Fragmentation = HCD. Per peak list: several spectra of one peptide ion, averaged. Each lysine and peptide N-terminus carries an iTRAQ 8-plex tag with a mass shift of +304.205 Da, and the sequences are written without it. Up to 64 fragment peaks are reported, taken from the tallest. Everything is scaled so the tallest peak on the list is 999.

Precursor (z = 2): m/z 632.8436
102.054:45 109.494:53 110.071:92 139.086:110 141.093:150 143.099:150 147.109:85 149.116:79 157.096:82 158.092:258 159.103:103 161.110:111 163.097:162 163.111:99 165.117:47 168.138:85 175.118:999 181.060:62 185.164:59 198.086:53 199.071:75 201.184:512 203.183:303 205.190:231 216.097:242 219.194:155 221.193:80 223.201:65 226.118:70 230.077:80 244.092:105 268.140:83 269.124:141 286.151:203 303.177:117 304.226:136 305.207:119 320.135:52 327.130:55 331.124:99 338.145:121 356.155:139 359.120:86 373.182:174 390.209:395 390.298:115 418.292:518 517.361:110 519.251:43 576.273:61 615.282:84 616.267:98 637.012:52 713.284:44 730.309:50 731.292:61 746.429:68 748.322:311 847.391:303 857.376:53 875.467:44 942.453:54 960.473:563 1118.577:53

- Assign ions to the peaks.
  175.12	y1 +R
303.18	y2 +Q
390.21	y3 +S
519.25	y4 +E
576.27	y5 +G
748.32	y7 +DG
847.39	y8 +V
418.29	b1 +L
517.36	b2 +V
746.43	b5 +DGG
875.47	b6 +E
158.09	y1-NH3
286.15	y2-NH3
373.18	y3-NH3
615.28	y6-H2O
616.27	y6-NH3
730.31	y7-H2O
731.29	y7-NH3
390.30	a1
198.09	SQ-H2O internal
216.10	SQ internal
230.08	DGG internal
244.09	GGE internal
331.12	GGES internal
359.12	DGGE internal
102.05	immonium E
305.21	tag ion

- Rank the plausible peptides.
  LVDGGESQR
ID confidence: confident
Other candidates: none found

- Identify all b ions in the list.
  b1, b2, b5 and b6.

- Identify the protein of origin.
  UDP-D-apiose/UDP-D-xylose synthase 1 (AXS1, Q9ZUY6), residues 252 to 260; it is shared, with other genes numbering 1.